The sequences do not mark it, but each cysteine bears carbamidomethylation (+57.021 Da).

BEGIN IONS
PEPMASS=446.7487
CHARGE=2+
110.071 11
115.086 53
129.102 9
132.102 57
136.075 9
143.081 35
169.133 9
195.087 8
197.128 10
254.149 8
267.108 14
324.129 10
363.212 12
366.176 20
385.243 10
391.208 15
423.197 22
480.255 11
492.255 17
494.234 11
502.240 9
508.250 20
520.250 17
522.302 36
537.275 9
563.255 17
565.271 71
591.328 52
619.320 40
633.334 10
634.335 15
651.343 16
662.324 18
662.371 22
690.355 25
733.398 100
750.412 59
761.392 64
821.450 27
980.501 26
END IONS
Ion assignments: y1 (132.102), y4 (385.243), y5 (522.302), y6 (651.343), y7 (750.412), y8 (821.450), b2 (143.081), b5 (508.250), b6 (565.271), b7 (662.324), b8 (761.392), y6-H2O (633.334), a2 (115.086), a5 (480.255), a6 (537.275), a8 (733.398), int. PV-CO (169.133), int. HG (195.087), int. PV (197.128), int. GPV (254.149), int. EH (267.108), int. EHG (324.129), int. VEH (366.176), int. HGPV (391.208), int. VEHG (423.197), immonium H (110.071)
Suggested sequence: AAVEHGPVL (firm)
Elemental formula: C40H65N11O12
Error: +1.6 ppm
Cleavages seen: 8 of 8
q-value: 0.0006
Observed mass: 891.483 Da
Order taken from the database: none

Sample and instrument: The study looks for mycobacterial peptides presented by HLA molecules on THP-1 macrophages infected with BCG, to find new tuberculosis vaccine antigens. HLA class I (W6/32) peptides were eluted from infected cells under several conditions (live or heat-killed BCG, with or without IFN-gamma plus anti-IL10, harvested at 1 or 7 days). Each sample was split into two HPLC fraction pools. Experimental condition: organism: Homo sapiens infected with Mycobacterium bovis BCG; strain: THP-1; material: macrophage-like cells (PMA-differentiated); treatment: infection with BCG-GFP; extract: HLA class I-bound peptides (W6/32 immunoprecipitation); fraction: pooled even HPLC fractions. Protease treatment was omitted before the peptides were measured. The mass spectrometer used for acquisition was Orbitrap Fusion Lumos.